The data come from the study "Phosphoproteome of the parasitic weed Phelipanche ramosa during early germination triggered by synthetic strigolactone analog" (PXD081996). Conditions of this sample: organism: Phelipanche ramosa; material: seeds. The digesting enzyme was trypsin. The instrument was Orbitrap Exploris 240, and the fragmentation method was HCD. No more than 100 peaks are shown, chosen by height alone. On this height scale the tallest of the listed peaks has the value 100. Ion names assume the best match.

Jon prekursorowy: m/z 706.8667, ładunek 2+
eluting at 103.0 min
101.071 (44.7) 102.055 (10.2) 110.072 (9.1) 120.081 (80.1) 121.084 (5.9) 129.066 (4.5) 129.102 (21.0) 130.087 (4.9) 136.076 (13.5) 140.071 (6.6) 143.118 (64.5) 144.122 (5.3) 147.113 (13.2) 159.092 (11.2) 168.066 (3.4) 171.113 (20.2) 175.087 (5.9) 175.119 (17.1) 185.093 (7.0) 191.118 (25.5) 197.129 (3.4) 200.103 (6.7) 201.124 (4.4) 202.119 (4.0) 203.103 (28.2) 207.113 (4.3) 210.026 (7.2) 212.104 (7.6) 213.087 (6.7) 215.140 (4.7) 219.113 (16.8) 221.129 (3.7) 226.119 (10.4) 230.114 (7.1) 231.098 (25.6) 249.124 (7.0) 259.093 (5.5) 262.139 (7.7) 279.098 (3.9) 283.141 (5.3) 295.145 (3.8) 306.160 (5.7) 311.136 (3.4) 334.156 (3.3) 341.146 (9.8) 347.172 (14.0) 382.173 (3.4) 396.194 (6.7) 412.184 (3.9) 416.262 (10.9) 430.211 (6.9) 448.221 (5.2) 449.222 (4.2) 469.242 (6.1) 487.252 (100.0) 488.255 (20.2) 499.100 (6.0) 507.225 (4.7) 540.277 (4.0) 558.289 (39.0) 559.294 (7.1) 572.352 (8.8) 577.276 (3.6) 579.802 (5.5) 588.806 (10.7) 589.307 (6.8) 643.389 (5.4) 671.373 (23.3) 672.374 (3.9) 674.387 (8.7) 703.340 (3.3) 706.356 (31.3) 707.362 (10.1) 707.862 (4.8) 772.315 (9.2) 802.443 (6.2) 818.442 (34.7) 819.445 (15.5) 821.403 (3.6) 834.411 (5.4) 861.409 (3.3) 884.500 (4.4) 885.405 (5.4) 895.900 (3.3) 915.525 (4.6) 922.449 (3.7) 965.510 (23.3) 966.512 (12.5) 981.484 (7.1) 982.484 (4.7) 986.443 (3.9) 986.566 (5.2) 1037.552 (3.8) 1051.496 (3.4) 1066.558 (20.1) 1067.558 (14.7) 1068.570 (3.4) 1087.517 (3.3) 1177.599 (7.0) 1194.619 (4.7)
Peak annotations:
147.113  y1
262.139  y2
487.252  y4
558.289  y5
671.373  y6
818.442  y7
965.510  y8
1066.558  y9
1194.619  y10
219.113  b2
347.172  b3
448.221  b4
129.102  y1-H2O
130.087  y1-NH3
469.242  y4-H2O
540.277  y5-H2O
1177.599  y10-NH3
588.806  y10-H2O++
430.211  b4-H2O
577.276  b5-H2O
191.118  a2
200.103  int(AQ)
202.119  int(QT-CO)
212.104  int(QT-H2O)
221.129  int(TF-CO)
226.119  int(PQ)
230.114  int(QT)
249.124  int(TF)
295.145  int(FF)
341.146  int(PQD)
396.194  int(TFF)
412.184  int(APQD)
101.071  imm. Q
120.081  imm. F
121.084  imm. F iso1
488.255  y4 iso1
559.294  y5 iso1
589.307  y10-H2O++ iso1
672.374  y6 iso1
819.445  y7 iso1
966.512  y8 iso1
1067.558  y9 iso1
1068.570  y9 iso2
Top candidate: FAQTFFLAPQDK, 99%
Chemical formula: C68H97N15O18; Calculated monoisotopic mass: 1411.7136 Da; Mass error: +3.7 ppm; Matched intensity: 59%; Bond coverage: 9 of 11; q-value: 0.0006; Precursor neutral mass: 1411.719 Da; Residues the ladder does not order: F1-A2, P9-Q10